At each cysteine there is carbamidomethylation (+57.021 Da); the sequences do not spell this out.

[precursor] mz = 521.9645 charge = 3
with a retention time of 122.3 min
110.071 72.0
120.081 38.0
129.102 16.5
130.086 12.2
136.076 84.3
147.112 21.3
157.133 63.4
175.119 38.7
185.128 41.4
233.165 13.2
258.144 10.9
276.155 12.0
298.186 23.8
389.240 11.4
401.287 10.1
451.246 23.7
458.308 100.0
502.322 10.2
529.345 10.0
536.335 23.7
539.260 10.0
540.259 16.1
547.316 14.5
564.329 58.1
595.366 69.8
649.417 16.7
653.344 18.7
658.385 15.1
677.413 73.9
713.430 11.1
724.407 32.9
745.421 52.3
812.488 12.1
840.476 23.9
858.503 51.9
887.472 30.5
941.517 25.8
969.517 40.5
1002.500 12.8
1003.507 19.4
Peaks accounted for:
y4	458.31
immonium Y	136.08
b5	677.41
immonium H	110.07
y5	595.37
b4	564.33
b7	969.52
y1	175.12
immonium F	120.08
y6	724.41
y7	887.47
b6	840.48
y5(2+)	298.19
b3	451.25
a4	536.34
a5	649.42
y3	401.29
Peptide: RFFILYEHGLLR
Conf.: 99%
Alternative assignments: nothing close
Chemical formula: C76H114N20O16 | Matched intensity: 61% | Bond coverage: 8 of 11 | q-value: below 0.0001

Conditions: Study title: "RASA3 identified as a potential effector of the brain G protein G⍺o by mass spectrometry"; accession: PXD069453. Sample species: Mus musculus. Experimental condition: material: whole brain lysate immunoprecipitate; treatment: control IgG IP; extract: gel plug in-gel tryptic digest. For digestion, trypsin was used. The instrument used was Q Exactive Plus.